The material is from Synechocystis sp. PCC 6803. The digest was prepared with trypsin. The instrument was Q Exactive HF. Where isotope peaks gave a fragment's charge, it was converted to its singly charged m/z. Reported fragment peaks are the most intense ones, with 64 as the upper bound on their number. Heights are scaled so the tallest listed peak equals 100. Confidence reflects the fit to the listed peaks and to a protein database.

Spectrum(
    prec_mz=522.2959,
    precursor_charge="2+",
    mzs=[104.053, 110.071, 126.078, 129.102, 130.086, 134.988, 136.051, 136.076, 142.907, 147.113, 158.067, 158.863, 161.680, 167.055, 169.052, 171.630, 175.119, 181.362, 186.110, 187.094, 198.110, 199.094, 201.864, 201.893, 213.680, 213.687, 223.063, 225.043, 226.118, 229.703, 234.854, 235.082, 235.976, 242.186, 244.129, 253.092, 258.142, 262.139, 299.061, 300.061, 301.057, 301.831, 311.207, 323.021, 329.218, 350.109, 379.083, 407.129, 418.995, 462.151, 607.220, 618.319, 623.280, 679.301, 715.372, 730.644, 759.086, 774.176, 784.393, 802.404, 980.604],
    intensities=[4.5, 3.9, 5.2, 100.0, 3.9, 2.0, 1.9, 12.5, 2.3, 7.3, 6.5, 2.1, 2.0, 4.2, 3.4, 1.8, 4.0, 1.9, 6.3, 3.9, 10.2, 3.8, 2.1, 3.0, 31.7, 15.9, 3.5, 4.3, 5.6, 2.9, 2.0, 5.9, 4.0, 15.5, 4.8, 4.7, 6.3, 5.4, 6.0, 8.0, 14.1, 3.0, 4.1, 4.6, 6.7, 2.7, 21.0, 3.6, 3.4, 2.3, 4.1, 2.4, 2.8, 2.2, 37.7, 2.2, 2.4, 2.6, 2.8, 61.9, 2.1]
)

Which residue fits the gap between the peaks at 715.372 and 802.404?
The step is 87.032; serine (S) has residue mass 87.032 and matches it.

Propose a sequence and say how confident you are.
IKSPQDSIR
P(correct): 0.95

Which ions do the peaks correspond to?
175.12 y1
242.19 b2
311.21 b3-H2O
329.22 b3
618.32 y5
715.37 y6
784.39 y7-H2O
802.40 y7